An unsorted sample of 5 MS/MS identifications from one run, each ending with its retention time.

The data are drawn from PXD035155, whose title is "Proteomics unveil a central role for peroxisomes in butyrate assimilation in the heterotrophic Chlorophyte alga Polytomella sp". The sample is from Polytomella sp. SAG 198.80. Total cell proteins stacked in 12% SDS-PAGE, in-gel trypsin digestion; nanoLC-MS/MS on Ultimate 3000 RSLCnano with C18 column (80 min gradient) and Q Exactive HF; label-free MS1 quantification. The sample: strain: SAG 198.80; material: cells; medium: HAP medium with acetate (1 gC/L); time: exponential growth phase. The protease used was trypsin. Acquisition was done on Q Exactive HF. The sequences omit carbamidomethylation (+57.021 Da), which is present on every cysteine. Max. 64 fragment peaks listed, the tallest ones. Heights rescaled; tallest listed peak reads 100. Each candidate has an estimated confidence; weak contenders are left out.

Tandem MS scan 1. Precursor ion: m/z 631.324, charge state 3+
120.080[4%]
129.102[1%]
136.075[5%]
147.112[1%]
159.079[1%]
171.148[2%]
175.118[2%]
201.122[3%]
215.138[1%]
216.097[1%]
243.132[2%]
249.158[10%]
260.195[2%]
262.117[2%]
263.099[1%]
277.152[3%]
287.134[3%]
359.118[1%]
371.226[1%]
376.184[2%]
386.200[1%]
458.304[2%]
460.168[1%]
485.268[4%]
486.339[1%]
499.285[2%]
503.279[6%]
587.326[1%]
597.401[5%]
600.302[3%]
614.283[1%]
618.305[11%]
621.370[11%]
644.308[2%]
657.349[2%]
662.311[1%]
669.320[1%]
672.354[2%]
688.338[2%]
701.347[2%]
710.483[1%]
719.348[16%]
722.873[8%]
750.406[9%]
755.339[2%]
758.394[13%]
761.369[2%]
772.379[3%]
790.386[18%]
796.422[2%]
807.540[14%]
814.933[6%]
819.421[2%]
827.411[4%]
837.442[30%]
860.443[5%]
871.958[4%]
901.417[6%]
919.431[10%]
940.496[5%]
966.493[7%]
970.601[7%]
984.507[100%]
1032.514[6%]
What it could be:
1. VVSQALFDLEATN(+0.98)NELK (95%)
Peak labels: 120.080 (Imm-F); 129.102 (y1-H2O); 147.112 (y1); 171.148 (a2); 260.195 (y2); 287.134 (internal SQA); 359.118 (internal N(+0.98)NE); 371.226 (y3-H2O); 376.184 (internal LFD); 386.200 (internal VSQA); 485.268 (b5); 503.279 (y4); 618.305 (y5); 701.347 (y6-H2O); 719.348 (y6); 772.379 (y7-H2O); 790.386 (y7); 860.443 (b8); 901.417 (y8-H2O); 919.431 (y8); 1032.514 (y9)
Eluted at 41.9 min

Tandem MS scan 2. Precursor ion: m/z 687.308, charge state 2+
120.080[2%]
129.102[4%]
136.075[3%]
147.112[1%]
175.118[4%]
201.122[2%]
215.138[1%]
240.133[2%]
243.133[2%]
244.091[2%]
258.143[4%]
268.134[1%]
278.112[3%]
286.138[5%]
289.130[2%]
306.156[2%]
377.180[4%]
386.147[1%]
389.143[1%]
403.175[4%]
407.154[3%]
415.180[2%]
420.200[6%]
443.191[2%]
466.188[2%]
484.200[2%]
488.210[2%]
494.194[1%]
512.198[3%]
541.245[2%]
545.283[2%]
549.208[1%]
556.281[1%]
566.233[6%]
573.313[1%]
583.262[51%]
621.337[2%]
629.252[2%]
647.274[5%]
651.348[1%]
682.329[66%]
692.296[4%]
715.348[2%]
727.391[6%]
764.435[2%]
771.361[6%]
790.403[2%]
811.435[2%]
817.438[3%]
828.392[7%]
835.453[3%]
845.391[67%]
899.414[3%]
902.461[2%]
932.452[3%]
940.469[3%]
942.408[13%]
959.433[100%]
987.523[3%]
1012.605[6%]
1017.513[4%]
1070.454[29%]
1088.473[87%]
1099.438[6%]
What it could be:
1. N(+0.98)GLENYVYNMR (98%)
Peak labels: 136.075 (Imm-Y); 175.118 (y1); 215.138 (internal LE-CO); 243.133 (internal LE); 244.091 (internal EN); 258.143 (a3); 278.112 (internal NY); 286.138 (b3); 289.130 (y2-NH3); 306.156 (y2); 377.180 (internal NYV); 389.143 (internal ENY-H2O); 403.175 (y3-NH3); 407.154 (internal ENY); 415.180 (b4); 420.200 (y3); 512.198 (b5-NH3); 566.233 (y4-NH3); 583.262 (y4); 682.329 (y5); 845.391 (y6); 942.408 (y7-NH3); 959.433 (y7); 1088.473 (y8)
Eluted at 34.9 min

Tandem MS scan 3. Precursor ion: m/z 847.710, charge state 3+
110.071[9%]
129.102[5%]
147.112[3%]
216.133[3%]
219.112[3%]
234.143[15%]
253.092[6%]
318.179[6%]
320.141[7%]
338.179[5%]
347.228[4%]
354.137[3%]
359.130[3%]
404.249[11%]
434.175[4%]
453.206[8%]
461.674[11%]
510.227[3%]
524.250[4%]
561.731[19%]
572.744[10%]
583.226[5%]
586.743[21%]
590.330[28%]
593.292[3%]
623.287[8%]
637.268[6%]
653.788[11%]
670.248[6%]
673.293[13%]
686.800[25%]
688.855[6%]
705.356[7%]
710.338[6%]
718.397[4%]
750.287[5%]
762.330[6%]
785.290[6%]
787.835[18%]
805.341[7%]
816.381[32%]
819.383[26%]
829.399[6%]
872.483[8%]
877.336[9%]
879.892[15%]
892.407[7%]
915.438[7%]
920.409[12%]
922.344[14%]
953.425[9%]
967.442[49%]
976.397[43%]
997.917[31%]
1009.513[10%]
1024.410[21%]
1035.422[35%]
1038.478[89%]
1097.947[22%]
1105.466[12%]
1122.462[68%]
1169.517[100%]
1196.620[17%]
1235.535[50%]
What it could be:
1. VTHN(+0.98)GLCHSDLHMAFDDWGISK (99%)
Peak labels: 110.071 (Imm-H); 129.102 (y1-H2O); 147.112 (y1); 216.133 (y2-H2O); 219.112 (internal AF); 234.143 (y2); 253.092 (internal HN(+0.98)); 338.179 (b3); 347.228 (y3); 354.137 (internal THN(+0.98)); 359.130 (internal DWG); 404.249 (y4); 453.206 (b4); 510.227 (b5); 561.731 (b10^2); 590.330 (y5); 653.788 (y11^2); 686.800 (b12^2); 705.356 (y6); 710.338 (y12^2); 787.835 (b14^2); 879.892 (y15^2); 892.407 (a8); 920.409 (b8); 967.442 (y8); 976.397 (b17^2); 1038.478 (y9); 1097.947 (b19^2); 1122.462 (b10); 1169.517 (y10); 1235.535 (b11)
Eluted at 33.0 min

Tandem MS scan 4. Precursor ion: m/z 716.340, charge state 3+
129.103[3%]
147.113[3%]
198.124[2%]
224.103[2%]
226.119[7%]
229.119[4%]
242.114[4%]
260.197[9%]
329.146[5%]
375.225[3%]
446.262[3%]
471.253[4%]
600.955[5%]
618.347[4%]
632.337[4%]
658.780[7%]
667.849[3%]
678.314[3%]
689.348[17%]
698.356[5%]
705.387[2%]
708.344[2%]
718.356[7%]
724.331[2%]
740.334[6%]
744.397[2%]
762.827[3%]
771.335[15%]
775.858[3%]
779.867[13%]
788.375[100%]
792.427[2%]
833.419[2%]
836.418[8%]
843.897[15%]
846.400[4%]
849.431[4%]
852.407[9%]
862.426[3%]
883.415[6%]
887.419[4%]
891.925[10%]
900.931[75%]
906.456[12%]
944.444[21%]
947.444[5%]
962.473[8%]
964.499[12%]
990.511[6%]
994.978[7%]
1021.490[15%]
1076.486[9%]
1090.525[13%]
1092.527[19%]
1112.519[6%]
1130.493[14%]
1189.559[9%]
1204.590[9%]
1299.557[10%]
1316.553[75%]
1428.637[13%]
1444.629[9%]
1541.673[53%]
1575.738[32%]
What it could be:
1. GTTSPQPERENNFGGEADLK (99%)
Peak labels: 129.103 (y1-H2O); 147.113 (y1); 198.124 (internal PQ-CO); 226.119 (internal PQ); 229.119 (internal DL); 242.114 (b3-H2O); 260.197 (y2); 329.146 (b4-H2O); 375.225 (y3); 446.262 (y4); 689.348 (y7); 740.334 (internal PERENN); 779.867 (y14-NH3^2); 788.375 (y14^2); 836.418 (y8); 843.897 (y15-NH3^2); 852.407 (y15^2); 891.925 (y16-H2O^2); 900.931 (y16^2); 944.444 (y17^2); 994.978 (y18^2); 1575.738 (y14)
Eluted at 13.0 min

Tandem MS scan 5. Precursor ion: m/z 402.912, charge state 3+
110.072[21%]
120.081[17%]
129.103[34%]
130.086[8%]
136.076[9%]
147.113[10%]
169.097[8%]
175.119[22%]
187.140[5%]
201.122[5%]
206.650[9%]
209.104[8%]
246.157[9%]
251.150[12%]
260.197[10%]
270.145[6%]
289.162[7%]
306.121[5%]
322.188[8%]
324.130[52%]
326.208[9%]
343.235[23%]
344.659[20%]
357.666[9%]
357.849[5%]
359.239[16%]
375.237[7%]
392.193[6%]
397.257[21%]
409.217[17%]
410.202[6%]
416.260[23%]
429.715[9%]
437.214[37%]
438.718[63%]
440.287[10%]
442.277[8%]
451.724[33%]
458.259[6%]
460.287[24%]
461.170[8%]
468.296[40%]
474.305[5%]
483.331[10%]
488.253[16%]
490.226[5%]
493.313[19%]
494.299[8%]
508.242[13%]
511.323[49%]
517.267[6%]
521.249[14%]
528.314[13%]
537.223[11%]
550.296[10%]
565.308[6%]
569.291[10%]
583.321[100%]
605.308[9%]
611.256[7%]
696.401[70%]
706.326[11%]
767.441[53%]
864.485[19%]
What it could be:
1. KITPALDAHLK (99%)
Peak labels: 110.072 (Imm-H); 129.103 (y1-H2O); 130.086 (y1-NH3); 147.113 (y1); 169.097 (internal PA); 209.104 (internal AH); 251.150 (internal HL); 260.197 (y2); 270.145 (internal TPA); 322.188 (internal AHL); 324.130 (internal DAH); 326.208 (b3-NH3); 343.235 (b3); 397.257 (y3); 437.214 (internal LDAH); 440.287 (b4); 468.296 (y4); 483.331 (a5); 493.313 (b5-H2O); 494.299 (b5-NH3); 511.323 (b5); 565.308 (y5-H2O); 583.321 (y5); 605.308 (internal PALDAH); 696.401 (y6); 767.441 (y7)
Eluted at 12.5 min